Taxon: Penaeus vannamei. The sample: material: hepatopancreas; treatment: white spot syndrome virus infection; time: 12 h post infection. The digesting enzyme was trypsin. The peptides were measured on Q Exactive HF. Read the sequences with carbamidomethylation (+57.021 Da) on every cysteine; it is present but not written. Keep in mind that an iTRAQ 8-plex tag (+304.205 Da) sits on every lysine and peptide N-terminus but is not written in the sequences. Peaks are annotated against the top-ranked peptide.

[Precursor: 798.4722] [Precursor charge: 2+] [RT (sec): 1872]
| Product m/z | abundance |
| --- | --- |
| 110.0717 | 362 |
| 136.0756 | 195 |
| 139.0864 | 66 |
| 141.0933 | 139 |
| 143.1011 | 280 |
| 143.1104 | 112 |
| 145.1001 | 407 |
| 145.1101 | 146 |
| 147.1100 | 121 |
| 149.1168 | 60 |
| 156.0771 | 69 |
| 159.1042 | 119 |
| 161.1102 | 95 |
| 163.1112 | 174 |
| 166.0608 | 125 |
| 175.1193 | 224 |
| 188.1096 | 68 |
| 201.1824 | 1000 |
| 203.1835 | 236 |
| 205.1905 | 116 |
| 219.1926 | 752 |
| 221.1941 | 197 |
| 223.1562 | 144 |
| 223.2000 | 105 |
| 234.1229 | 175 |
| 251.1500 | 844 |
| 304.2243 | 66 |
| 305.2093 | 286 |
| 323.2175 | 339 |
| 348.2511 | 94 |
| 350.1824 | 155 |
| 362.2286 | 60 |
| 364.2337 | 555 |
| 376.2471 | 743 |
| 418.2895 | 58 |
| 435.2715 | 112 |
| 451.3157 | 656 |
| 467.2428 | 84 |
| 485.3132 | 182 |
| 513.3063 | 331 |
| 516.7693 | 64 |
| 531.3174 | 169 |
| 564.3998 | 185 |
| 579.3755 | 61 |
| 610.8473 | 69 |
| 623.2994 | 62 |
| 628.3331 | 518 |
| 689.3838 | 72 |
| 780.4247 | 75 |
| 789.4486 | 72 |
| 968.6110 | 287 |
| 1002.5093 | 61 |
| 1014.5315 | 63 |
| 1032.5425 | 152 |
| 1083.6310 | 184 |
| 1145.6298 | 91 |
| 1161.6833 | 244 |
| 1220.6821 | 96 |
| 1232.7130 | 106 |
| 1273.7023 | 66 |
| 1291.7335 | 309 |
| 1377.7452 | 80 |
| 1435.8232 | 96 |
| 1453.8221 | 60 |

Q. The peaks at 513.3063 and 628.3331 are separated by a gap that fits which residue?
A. A difference of 115.0268 is observed; it matches asparagine (N) with deamidation, residue mass 115.0269.

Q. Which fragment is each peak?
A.
- 451.3157: y1
- 564.3998: y2
- 968.6110: y6
- 1083.6310: y7
- 1220.6821: y8
- 610.8473: y8 2+
- 376.2471: b1
- 513.3063: b2
- 628.3331: b3
- 467.2428: b6 2+
- 1032.5425: b7
- 516.7693: b7 2+
- 1145.6298: b8
- 1014.5315: b7-H2O
- 348.2511: a1
- 485.3132: a2
- 110.0717: immonium H
- 305.2093: whole tag

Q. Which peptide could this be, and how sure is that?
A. AHN[Deamidated]GTFVIK (high)

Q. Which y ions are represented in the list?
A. y1, y2, y6, y7 and y8.